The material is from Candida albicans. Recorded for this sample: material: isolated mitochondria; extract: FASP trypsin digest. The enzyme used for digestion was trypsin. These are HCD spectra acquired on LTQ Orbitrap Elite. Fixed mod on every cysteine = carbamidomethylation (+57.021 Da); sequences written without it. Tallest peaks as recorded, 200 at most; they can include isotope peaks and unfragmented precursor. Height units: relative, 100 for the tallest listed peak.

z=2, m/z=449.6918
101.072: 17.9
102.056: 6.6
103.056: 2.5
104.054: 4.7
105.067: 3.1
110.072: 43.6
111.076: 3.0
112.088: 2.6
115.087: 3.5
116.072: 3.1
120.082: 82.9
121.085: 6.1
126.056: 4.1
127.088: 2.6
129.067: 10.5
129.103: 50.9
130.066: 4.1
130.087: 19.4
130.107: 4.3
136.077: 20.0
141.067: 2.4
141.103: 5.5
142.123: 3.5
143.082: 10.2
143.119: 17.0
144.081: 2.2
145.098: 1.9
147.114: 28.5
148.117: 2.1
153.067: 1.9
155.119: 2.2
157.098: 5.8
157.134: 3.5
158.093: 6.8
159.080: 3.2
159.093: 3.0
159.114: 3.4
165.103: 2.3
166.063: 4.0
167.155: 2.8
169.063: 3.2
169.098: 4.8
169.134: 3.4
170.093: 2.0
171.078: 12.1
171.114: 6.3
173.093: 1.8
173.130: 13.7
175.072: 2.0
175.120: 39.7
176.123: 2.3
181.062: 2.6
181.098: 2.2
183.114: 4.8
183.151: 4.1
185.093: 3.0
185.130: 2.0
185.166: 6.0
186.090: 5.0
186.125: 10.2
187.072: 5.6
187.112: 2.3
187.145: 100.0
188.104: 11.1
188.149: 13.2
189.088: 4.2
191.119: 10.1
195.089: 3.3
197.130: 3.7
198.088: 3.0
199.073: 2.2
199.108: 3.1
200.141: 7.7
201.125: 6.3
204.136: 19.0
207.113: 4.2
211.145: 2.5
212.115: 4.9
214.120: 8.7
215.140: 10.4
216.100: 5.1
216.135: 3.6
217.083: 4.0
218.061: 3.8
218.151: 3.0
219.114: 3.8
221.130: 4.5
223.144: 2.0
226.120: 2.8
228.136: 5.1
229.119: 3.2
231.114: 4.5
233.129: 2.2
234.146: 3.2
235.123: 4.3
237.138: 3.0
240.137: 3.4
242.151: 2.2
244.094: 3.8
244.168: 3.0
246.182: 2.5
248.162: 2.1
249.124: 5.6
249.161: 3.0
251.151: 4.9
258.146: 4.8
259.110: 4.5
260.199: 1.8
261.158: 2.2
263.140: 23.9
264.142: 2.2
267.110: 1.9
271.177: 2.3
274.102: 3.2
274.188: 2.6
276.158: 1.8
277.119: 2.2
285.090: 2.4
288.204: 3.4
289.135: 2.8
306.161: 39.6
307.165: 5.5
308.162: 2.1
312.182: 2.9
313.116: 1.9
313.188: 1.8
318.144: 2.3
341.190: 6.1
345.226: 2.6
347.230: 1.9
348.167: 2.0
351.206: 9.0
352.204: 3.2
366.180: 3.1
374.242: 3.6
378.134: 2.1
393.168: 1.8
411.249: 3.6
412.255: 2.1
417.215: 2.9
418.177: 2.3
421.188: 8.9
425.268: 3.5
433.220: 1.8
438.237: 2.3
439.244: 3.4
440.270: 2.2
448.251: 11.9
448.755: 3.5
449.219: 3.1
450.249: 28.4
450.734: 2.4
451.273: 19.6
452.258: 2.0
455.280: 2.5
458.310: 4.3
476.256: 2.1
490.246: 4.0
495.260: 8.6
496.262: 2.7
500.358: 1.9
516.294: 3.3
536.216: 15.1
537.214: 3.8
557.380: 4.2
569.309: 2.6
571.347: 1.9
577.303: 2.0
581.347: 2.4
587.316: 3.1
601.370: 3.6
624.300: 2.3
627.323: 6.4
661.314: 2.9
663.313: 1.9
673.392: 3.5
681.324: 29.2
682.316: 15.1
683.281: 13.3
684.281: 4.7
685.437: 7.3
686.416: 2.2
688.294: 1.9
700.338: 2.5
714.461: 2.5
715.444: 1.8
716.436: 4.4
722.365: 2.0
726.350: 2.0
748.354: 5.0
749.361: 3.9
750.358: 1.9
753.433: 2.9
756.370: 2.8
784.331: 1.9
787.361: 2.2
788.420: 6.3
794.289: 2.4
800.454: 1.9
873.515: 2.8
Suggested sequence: NTFDDMR (98%)
Modified residues: none
Formula: C36H55N11O14S
Monoisotopic mass: 897.3651 Da
Share of listed intensity explained: 20%
Bonds covered: 6 of 6
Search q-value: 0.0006
Order not fixed by the main ion series: none
Labelled peaks: immonium M at 104.054 | immonium R-NH3 at 112.088 | immonium F at 120.082 | immonium F 13C at 121.085 | y1-NH3 at 158.093 | y1 at 175.120 | y1 13C at 176.123 | a2 at 188.104 | b2-H2O at 198.088 | b2-NH3 at 199.073 | b2 at 216.100 | y2-NH3 at 289.135 | y2 at 306.161 | y2 13C at 307.165 | internal-FDD at 378.134 | y3 at 421.188 | y4 at 536.216 | y5 at 683.281 | y5 13C at 684.281 | y6 at 784.331